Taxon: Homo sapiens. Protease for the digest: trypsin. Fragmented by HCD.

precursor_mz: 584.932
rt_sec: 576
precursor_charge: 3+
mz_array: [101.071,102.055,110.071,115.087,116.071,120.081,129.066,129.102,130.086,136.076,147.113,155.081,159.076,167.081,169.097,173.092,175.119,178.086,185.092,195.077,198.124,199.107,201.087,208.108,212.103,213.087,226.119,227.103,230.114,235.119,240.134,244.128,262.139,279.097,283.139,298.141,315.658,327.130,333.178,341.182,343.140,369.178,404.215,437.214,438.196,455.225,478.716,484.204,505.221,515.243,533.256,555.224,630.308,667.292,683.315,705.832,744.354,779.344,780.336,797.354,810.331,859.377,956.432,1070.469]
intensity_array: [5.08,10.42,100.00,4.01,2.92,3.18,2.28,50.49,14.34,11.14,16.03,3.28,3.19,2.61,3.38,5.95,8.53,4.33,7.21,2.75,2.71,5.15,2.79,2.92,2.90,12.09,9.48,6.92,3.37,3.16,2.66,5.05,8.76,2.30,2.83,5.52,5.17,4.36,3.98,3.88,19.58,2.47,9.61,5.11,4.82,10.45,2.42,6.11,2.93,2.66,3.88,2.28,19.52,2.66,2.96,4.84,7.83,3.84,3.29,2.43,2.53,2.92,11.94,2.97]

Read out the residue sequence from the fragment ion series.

From precursor m/z 584.932 and charge 3+, the neutral mass comes to 1751.774 Da.

With water plus a proton (19.018) as the starting point, the y ladder from the C-terminus reads:
y1 147.113: +128.095 = K
y2 262.139: +115.026 = D
y3 333.178: +71.039 = A
y4 404.215: +71.037 = A
y5 533.256: +129.041 = E
y6 630.308: +97.052 = P
y7 744.354: +114.046 = N
y8 859.377: +115.023 = D
y9 956.432: +97.055 = P
y10 1070.469: +114.037 = N
Spacing between the final y ion and MH+: 682.31 = an unread stretch

Beginning at a proton (1.007), read the b ions from the N-terminus:
b? 343.140: +342.133 = an unread stretch
b? 555.224: +212.084 = maybe D + P; order not shown
b? 683.315: +128.091 = K
b? 797.354: +114.039 = N

So far the sequence reads {342.133}{212.084}KNPDNPEAADK, with masses in place of the unread parts.

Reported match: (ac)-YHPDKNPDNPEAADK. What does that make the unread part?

The gap of 342.133 is (ac)-YH, calculated 342.133.
The gap of 212.084 is PD, calculated 212.080.
Calculated mass 1751.775 Da; observed 1751.774 Da.

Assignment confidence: 0.99
Ions assigned:
110.071 → imm. H
129.102 → y1-H2O
343.140 → b2
630.308 → y6
147.113 → y1
130.086 → y1-NH3
213.087 → internal PD
956.432 → y9
136.076 → imm. Y
455.225 → internal PDKN
102.055 → imm. E
404.215 → y4
262.139 → y2
744.354 → y7
185.092 → internal PD-CO
227.103 → internal PE
484.204 → internal PEAAD
173.092 → internal EA-CO
298.141 → internal PEA
315.658 → y6++
199.107 → internal PE-CO
244.128 → y2-H2O
705.832 → y13++
327.130 → internal NPD
178.086 → a1
333.178 → y3
341.182 → internal PDK
533.256 → y5
779.344 → b6-H2O
780.336 → b6-NH3
235.119 → internal HP
1070.469 → y10
683.315 → b5
505.221 → b8++
859.377 → y8
212.103 → internal NP
201.087 → internal EA
515.243 → y5-H2O
369.178 → internal PEAA
797.354 → b6
478.716 → y9++
555.224 → b4